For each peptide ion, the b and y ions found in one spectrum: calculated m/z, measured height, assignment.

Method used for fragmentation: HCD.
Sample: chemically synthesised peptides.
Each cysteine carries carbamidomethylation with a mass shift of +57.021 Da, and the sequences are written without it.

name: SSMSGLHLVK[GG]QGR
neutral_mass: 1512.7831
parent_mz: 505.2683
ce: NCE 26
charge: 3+
msms:
- [175.071, 16, "b2"]
- [306.112, 1, "b3"]
- [360.199, 3, "y3"]
- [393.144, 1, "b4"]
- [476.278, 8, "y7²⁺"]
- [532.820, 2, "y8²⁺"]
- [561.331, 20, "y9²⁺"]
- [602.337, 6, "y4"]
- [604.847, 90, "y10²⁺"]
- [670.367, 100, "y11²⁺"]
- [701.405, 5, "y5"]
- [713.883, 19, "y12²⁺"]
- [814.489, 4, "y6"]
- [951.548, 2, "y7"]

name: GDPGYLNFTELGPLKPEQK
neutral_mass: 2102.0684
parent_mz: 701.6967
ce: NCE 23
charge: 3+
msms:
- [173.056, 10, "b2"]
- [327.130, 10, "b4"]
- [490.193, 30, "b5"]
- [603.277, 10, "b6"]
- [693.885, 10, "y12²⁺"]
- [750.906, 40, "y13²⁺"]
- [807.448, 100, "y14²⁺"]
- [888.980, 30, "y15²⁺"]
- [917.491, 40, "y16²⁺"]
- [966.017, 70, "y17²⁺"]

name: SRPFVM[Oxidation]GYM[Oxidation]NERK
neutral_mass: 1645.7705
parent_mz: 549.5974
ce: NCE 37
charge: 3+
msms:
- [147.113, 8, "y1"]
- [244.140, 23, "b2"]
- [294.169, 4, "b5²⁺"]
- [303.214, 19, "y2"]
- [347.171, 5, "y5²⁺"]
- [367.686, 22, "b6²⁺"]
- [396.197, 9, "b7²⁺"]
- [428.703, 7, "y6²⁺"]
- [457.213, 8, "y7²⁺"]
- [488.262, 83, "b4"]
- [546.299, 38, "y4"]
- [587.330, 100, "b5"]
- [693.335, 30, "y5"]
- [734.365, 12, "b6"]
- [791.387, 31, "b7"]
- [856.398, 9, "y6"]
- [913.420, 19, "y7"]
- [954.450, 8, "b8"]

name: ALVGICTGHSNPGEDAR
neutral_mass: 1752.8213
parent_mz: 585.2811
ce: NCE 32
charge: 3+
msms:
- [175.119, 5, "y1"]
- [185.128, 71, "b2"]
- [246.156, 64, "y2"]
- [284.197, 7, "b3"]
- [322.654, 6, "y6²⁺"]
- [341.218, 9, "b4"]
- [361.183, 6, "y3"]
- [454.302, 1, "b5"]
- [490.226, 3, "y4"]
- [491.720, 11, "y9²⁺"]
- [520.231, 7, "y10²⁺"]
- [547.247, 6, "y5"]
- [570.755, 13, "y11²⁺"]
- [644.300, 45, "y6"]
- [650.770, 58, "y12²⁺"]
- [707.312, 16, "y13²⁺"]
- [735.823, 100, "y14²⁺"]
- [758.343, 16, "y7"]
- [785.357, 53, "y15²⁺"]
- [845.375, 30, "y8"]
- [982.434, 10, "y9"]
- [1039.455, 13, "y10"]
- [1140.503, 10, "y11"]
- [1300.533, 4, "y12"]

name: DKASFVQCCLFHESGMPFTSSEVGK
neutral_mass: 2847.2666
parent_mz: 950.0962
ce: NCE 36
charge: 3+
msms:
- [147.113, 54, "y1"]
- [204.134, 100, "y2"]
- [244.129, 65, "b2"]
- [303.203, 72, "y3"]
- [315.166, 72, "b3"]
- [402.198, 16, "b4"]
- [432.245, 15, "y4"]
- [476.243, 6, "y9²⁺"]
- [519.277, 34, "y5"]
- [549.267, 17, "b5"]
- [606.309, 32, "y6"]
- [648.335, 21, "b6"]
- [707.357, 34, "y7"]
- [746.840, 8, "y14²⁺"]
- [747.337, 18, "b12²⁺"]
- [776.394, 10, "b7"]
- [811.858, 11, "b13²⁺"]
- [854.425, 10, "y8"]
- [883.885, 17, "b15²⁺"]
- [936.424, 9, "b8"]
- [949.405, 22, "b16²⁺"]
- [951.478, 80, "y9"]
- [956.932, 6, "y17²⁺"]
- [1036.947, 6, "y18²⁺"]
- [1139.540, 12, "y11"]
- [1150.511, 10, "y20²⁺"]
- [1224.045, 8, "y21²⁺"]
- [1226.572, 18, "y12"]
- [1267.561, 10, "y22²⁺"]
- [1355.615, 10, "y13"]
- [1356.608, 10, "b11"]

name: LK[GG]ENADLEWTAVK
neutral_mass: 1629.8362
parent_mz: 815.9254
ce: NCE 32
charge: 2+
msms:
- [147.113, 33, "y1"]
- [246.181, 28, "y2"]
- [317.218, 33, "y3"]
- [356.229, 24, "b2"]
- [418.266, 43, "y4"]
- [485.272, 23, "b3"]
- [604.345, 47, "y5"]
- [670.352, 10, "b5"]
- [733.388, 20, "y6"]
- [759.383, 26, "y12²⁺"]
- [785.379, 12, "b6"]
- [846.472, 24, "y7"]
- [961.499, 39, "y8"]
- [1027.505, 27, "b8"]
- [1032.536, 32, "y9"]
- [1146.579, 54, "y10"]
- [1275.622, 100, "y11"]

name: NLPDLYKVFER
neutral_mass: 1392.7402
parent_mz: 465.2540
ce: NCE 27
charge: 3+
msms:
- [175.119, 2, "y1"]
- [228.134, 6, "b2"]
- [421.232, 2, "y6²⁺"]
- [451.230, 5, "y3"]
- [477.774, 7, "y7²⁺"]
- [535.287, 15, "y8²⁺"]
- [550.298, 7, "y4"]
- [583.814, 100, "y9²⁺"]
- [640.356, 2, "y10²⁺"]
- [678.393, 7, "y5"]
- [841.457, 5, "y6"]
- [954.541, 2, "y7"]
- [1069.568, 2, "y8"]

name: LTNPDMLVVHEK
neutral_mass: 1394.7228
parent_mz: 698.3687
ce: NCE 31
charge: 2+
msms:
- [147.113, 7, "y1"]
- [215.139, 16, "b2"]
- [276.155, 8, "y2"]
- [329.182, 4, "b3"]
- [413.214, 33, "y3"]
- [512.283, 29, "y4"]
- [534.281, 54, "y9²⁺"]
- [591.303, 21, "y10²⁺"]
- [611.351, 21, "y5"]
- [641.827, 2, "y11²⁺"]
- [672.302, 1, "b6"]
- [724.435, 19, "y6"]
- [855.476, 24, "y7"]
- [970.503, 17, "y8"]
- [1067.555, 100, "y9"]
- [1181.598, 22, "y10"]
- [1282.646, 4, "y11"]

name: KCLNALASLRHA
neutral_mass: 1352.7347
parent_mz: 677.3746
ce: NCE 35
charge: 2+
msms:
- [227.114, 51, "y2"]
- [289.133, 32, "b2"]
- [383.215, 17, "y3"]
- [402.217, 21, "b3"]
- [496.299, 11, "y4"]
- [516.260, 4, "b4"]
- [564.321, 8, "b10²⁺"]
- [583.331, 43, "y5"]
- [587.297, 9, "b5"]
- [613.327, 6, "y11²⁺"]
- [654.368, 89, "y6"]
- [700.381, 4, "b6"]
- [767.452, 75, "y7"]
- [771.418, 4, "b7"]
- [838.489, 64, "y8"]
- [952.532, 100, "y9"]
- [1065.616, 89, "y10"]
- [1225.647, 66, "y11"]

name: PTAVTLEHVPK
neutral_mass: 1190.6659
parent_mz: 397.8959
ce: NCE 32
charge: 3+
msms:
- [147.113, 30, "y1"]
- [199.108, 25, "b2"]
- [240.650, 14, "y4²⁺"]
- [244.166, 100, "y2"]
- [270.145, 27, "b3"]
- [305.171, 2, "y5²⁺"]
- [343.234, 19, "y3"]
- [361.713, 6, "y6²⁺"]
- [369.213, 25, "b4"]
- [412.237, 18, "y7²⁺"]
- [425.227, 20, "b8²⁺"]
- [461.771, 10, "y8²⁺"]
- [470.261, 13, "b5"]
- [474.761, 3, "b9²⁺"]
- [480.293, 13, "y4"]
- [497.290, 5, "y9²⁺"]
- [547.814, 3, "y10²⁺"]
- [583.345, 4, "b6"]
- [609.336, 21, "y5"]
- [712.388, 8, "b7"]
- [722.420, 21, "y6"]
- [823.467, 37, "y7"]
- [849.446, 4, "b8"]
- [922.536, 9, "y8"]
- [993.573, 2, "y9"]

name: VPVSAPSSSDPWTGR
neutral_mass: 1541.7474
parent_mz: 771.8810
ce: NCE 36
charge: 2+
msms:
- [175.119, 3, "y1"]
- [197.128, 34, "b2"]
- [232.140, 2, "y2"]
- [296.197, 5, "b3"]
- [333.188, 2, "y3"]
- [383.229, 4, "b4"]
- [454.266, 2, "b5"]
- [545.252, 4, "y10²⁺"]
- [616.320, 100, "y5"]
- [818.379, 2, "y7"]
- [905.411, 3, "y8"]
- [992.443, 6, "y9"]
- [1089.496, 39, "y10"]
- [1160.533, 6, "y11"]
- [1247.565, 19, "y12"]
- [1346.634, 6, "y13"]

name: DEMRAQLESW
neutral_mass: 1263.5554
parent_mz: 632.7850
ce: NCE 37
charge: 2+
msms:
- [205.097, 100, "y1"]
- [245.077, 13, "b2"]
- [292.129, 78, "y2"]
- [366.161, 3, "b6²⁺"]
- [376.117, 3, "b3"]
- [532.218, 19, "b4"]
- [575.271, 7, "y9²⁺"]
- [603.255, 15, "b5"]
- [731.314, 63, "b6"]
- [844.398, 33, "b7"]
- [889.453, 3, "y7"]
- [973.441, 77, "b8"]
- [1020.493, 6, "y8"]
- [1060.473, 18, "b9"]